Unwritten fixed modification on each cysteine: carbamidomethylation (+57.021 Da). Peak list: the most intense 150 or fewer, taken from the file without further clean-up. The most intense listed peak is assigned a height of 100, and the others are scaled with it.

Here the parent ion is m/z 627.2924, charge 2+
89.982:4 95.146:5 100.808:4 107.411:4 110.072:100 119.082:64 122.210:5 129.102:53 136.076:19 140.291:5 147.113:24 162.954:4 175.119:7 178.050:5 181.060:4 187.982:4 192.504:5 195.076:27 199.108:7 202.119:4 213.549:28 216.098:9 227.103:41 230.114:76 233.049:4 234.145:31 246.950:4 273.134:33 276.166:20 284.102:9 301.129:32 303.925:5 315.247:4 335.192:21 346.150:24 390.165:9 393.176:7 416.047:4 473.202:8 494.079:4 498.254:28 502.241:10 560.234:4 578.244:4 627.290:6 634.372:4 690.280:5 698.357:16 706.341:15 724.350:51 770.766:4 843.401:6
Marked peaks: 147.11 = y1; 234.15 = y2; 335.19 = y3; 498.25 = y4; 724.35 = y6; 230.11 = b2; 393.18 = b3; 129.10 = y1-H2O; 706.34 = y6-H2O; 843.40 = y7-H2O; 202.12 = a2; 627.29 = prec^2+; 199.11 = int(PE-CO); 227.10 = int(PE); 273.13 = int(YH-CO); 301.13 = int(YH); 390.17 = int(PEY); 578.24 = int(PEYTS); 110.07 = imm. H; 136.08 = imm. Y
Rank 1: TQYHPEYTSK
Assignment confidence: confident, 99%
Alternative assignments: none found
Modifications: none
Formula: C56H80N14O19
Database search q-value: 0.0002
Precursor neutral mass: 1252.570 Da
Peptide ends: one end was not made by the enzyme
Order not fixed by the main ion series: T1-Q2, P5-E6

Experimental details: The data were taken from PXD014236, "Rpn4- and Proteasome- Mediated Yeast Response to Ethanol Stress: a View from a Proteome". Material from Saccharomyces cerevisiae was analysed. Proteins were cut into peptides with trypsin. Data acquired on Q Exactive HF.